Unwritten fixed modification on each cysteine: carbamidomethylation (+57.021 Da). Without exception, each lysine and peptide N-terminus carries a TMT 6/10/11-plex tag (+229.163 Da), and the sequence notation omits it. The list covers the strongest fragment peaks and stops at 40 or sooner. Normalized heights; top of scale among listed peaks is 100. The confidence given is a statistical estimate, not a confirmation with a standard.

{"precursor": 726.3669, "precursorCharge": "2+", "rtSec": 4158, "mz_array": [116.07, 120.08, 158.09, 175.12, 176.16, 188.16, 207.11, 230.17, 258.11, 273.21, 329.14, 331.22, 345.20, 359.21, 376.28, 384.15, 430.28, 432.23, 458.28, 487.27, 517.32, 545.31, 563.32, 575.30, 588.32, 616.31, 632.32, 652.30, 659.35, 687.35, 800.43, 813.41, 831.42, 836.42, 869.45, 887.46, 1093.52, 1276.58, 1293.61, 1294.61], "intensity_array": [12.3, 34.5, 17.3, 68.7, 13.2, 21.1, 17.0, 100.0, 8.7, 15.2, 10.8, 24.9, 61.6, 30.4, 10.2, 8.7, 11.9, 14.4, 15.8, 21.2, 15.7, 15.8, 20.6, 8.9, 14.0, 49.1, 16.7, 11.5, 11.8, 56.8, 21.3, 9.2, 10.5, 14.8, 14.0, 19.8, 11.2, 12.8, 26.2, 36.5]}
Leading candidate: EQEAISFQDR (0.99)
Formula: C59[13C]4H99N16[15N]O22
Theoretical neutral mass: 1450.7255 Da
Bond coverage: 7 of 9
Source protein: Coiled-coil domain-containing protein 91 (CCDC91, Q7Z6B0)
Protein positions: 178-187
Species: Homo sapiens
Precursor neutral mass: 1450.719 Da
Peaks accounted for: [(120.08, "immonium F"), (158.09, "y1-17"), (175.12, "y1"), (230.17, "cleaved tag"), (258.11, "internal QE"), (329.14, "internal QEA"), (331.22, "a1"), (359.21, "b1"), (487.27, "b2"), (588.32, "a3"), (616.31, "b3"), (652.30, "y5"), (659.35, "a4"), (687.35, "b4"), (800.43, "b5"), (836.42, "y7"), (869.45, "b6-18"), (887.46, "b6"), (1093.52, "y9")]

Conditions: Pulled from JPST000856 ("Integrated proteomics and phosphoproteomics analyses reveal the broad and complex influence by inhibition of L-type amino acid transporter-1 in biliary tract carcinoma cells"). Organism(s): Homo sapiens. The sample: strain: KKU-100; material: biliary tract cancer cells; extract: whole proteome. Protein cleavage by trypsin. MS used: Q Exactive.